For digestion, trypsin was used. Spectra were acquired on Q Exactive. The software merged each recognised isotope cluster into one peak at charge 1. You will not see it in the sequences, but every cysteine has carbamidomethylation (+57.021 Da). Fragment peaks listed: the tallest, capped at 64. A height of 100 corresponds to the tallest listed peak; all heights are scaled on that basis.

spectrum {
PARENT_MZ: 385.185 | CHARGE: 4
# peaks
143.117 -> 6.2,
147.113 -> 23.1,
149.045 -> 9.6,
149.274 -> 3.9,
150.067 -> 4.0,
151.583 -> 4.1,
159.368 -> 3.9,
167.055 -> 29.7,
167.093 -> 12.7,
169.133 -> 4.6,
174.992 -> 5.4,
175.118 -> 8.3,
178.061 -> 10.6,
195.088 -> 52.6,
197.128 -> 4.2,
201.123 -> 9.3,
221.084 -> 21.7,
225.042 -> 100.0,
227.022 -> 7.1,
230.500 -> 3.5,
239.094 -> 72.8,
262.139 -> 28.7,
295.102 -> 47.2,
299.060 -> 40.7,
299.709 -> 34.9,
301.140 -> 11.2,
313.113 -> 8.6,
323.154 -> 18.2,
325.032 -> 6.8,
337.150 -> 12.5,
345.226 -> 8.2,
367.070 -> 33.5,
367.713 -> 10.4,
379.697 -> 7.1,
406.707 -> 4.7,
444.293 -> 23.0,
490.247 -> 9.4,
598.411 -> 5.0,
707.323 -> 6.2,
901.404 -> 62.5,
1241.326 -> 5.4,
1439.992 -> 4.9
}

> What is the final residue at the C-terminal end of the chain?
K, lysine.

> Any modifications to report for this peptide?
No, none.

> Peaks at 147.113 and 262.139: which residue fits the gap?
The residue mass of aspartate (D) is 115.027, which matches the gap of 115.026.

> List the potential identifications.
- GHFHGHLDFDLDK (confidence 0.99)

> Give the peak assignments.
147.113: y1, 262.139: y2, 490.247: y4, 195.088: b2, 337.150: b6²⁺, 901.404: b8, 301.140: b8³⁺, 167.093: a2

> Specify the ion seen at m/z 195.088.
m/z 195.088 is assigned as b2, that is, the first 2 residues (GH), charge 1+.

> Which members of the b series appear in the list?
b2, b6 and b8.

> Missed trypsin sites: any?
No.

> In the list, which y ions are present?
y1, y2 and y4.